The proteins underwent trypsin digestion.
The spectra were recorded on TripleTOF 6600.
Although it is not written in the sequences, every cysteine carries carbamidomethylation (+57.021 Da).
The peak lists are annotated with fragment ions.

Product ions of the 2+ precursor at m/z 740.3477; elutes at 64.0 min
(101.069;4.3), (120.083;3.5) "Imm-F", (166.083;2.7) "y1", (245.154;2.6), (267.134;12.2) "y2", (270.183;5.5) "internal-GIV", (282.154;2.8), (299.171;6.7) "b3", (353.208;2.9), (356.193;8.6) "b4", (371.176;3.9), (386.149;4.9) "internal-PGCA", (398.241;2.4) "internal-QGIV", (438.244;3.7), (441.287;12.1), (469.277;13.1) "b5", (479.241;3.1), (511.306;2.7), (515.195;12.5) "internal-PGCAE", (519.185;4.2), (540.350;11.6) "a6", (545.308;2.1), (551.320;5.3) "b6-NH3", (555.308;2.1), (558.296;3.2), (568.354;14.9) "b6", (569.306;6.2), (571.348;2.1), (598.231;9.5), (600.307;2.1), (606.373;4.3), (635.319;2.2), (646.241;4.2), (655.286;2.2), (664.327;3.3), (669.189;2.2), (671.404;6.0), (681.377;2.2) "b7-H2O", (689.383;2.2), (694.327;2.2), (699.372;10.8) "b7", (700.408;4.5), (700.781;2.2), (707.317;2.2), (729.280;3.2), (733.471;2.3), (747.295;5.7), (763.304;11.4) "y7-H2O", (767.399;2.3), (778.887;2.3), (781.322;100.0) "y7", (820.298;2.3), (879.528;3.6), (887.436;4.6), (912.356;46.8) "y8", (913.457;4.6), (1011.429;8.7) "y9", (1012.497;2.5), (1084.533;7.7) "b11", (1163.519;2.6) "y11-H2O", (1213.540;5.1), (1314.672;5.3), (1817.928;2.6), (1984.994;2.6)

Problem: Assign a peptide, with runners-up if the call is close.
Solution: GIQGIVMPGCAETF - 0.99

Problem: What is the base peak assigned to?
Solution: The peak at m/z 781.322 comes from y7, that is, the last 7 residues (PGCAETF), charge 1+.

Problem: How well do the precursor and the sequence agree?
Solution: Taking 740.3522 as the calculated m/z, the error equals -6.0 ppm.